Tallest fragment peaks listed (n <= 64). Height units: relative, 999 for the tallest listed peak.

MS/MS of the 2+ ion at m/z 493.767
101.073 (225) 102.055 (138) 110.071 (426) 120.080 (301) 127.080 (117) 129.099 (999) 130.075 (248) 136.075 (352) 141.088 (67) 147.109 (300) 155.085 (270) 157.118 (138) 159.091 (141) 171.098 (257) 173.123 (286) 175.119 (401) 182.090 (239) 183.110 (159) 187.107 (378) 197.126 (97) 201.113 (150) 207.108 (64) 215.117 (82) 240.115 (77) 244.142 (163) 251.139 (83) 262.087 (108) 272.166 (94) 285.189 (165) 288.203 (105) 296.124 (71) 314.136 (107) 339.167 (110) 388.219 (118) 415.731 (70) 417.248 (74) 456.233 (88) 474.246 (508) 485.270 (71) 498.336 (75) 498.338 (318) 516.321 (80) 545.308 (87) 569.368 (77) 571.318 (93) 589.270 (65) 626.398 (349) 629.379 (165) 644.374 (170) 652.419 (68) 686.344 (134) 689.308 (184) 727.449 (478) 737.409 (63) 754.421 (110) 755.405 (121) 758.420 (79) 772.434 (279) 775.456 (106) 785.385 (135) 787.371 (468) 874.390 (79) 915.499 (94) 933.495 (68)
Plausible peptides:
#1 DVQQVELR - fairly high
PTMs: none | Molecular formula: C41H71N13O15 | Theoretical neutral mass: 985.5193 Da | Share of listed intensity explained: 16% | Cleavages seen: 6 of 7 | Stretches of unproven order: D1-V2
Fragment assignments: 175.12 is y1, 187.11 is a2, 772.43 is y6, 644.37 is y5, 102.06 is immonium E, 755.41 is y6-NH3, 754.42 is y6-H2O, 288.20 is y2, 516.32 is y4, 417.25 is y3

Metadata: The protease used was trypsin.